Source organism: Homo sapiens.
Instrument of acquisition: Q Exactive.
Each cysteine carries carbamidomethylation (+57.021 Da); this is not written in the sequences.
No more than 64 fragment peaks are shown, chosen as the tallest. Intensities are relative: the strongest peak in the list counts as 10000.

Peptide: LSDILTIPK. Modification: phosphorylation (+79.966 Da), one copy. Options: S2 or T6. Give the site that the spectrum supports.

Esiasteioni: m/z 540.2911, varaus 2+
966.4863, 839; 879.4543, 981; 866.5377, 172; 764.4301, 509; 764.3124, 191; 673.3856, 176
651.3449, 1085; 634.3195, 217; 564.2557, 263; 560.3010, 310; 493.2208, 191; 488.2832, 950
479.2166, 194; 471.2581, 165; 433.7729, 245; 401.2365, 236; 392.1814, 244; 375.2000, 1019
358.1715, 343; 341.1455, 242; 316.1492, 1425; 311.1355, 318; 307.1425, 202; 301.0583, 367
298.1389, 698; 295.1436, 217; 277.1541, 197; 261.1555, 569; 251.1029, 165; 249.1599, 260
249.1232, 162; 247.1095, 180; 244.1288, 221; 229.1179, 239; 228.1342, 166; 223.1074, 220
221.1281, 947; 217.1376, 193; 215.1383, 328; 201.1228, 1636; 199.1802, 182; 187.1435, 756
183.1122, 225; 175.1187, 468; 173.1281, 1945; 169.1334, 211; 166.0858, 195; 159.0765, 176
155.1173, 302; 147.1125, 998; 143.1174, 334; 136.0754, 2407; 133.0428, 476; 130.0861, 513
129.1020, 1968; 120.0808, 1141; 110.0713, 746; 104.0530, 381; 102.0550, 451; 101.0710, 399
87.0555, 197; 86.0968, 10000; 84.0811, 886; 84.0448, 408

Agreement with b2 at 201.1228, b3 at 316.1492 and y5 at 651.3449 is found for T6 but not for S2. Modification site T6, peptide LSDILT[Phospho]IPK.

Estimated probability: 99%
Assignments: 147.1125 y1, 651.3449 y5, 764.4301 y6, 879.4543 y7, 966.4863 y8, 201.1228 b2, 316.1492 b3, 129.1020 y1-H2O, 130.0861 y1-NH3, 634.3195 y5-NH3, 183.1122 b2-H2O, 298.1389 b3-H2O, 173.1281 a2, 229.1179 int DI, 84.0811 immonium K-NH3, 86.0968 immonium L/I